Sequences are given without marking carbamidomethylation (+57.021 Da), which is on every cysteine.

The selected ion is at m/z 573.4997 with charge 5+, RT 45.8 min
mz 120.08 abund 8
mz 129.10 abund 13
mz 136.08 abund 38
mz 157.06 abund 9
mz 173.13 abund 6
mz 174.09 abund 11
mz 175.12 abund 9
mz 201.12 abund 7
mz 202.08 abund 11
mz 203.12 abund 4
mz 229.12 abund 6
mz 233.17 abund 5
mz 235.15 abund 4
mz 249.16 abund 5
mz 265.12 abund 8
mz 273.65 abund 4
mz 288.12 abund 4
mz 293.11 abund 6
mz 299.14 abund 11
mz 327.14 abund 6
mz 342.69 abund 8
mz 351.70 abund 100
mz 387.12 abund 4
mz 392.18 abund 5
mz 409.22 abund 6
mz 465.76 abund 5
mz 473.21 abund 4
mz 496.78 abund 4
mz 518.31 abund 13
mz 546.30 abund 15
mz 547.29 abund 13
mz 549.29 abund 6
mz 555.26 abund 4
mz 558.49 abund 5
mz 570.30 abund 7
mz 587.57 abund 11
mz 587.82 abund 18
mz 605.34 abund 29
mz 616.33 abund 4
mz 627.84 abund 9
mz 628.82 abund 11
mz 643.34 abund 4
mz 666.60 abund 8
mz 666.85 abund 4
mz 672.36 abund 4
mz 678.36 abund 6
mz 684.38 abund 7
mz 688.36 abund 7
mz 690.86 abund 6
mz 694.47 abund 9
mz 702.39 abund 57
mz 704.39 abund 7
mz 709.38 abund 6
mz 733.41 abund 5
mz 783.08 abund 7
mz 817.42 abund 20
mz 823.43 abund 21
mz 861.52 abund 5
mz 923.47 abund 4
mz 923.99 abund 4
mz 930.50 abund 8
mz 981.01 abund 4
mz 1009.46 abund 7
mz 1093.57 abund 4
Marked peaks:
mz,ion
175.12,y1
518.31,y4
605.34,y5
702.39,y6
351.70,y6++
817.42,y7
409.22,y7++
930.50,y8
465.76,y8++
1093.57,y9
547.29,y9++
628.82,y10++
678.36,y11++
783.08,y20+++
202.08,b2
684.38,y6-H2O
342.69,y6-H2O++
387.12,b4-NH3
174.09,a2
173.13,internal SL-CO
201.12,internal SL
229.12,internal LD
299.14,internal YY-CO
327.14,internal YY
392.18,internal YLD
136.08,imm Y
Top candidate: NSDSLPHRLSAAKMVYYLDPSSQKR
Estimated confidence: 0.90
PTMs: none | Elemental formula: C124H199N37O39S | Monoisotopic mass: 2862.4447 Da | Precursor error: +6.1 ppm | Matched intensity: 61% | Bond coverage: 11 of 24 | Taxon: Homo sapiens | Neutral mass: 2862.462 Da

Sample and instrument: The sample originates from Homo sapiens. Enzyme: trypsin. The peptide ions were fragmented by HCD.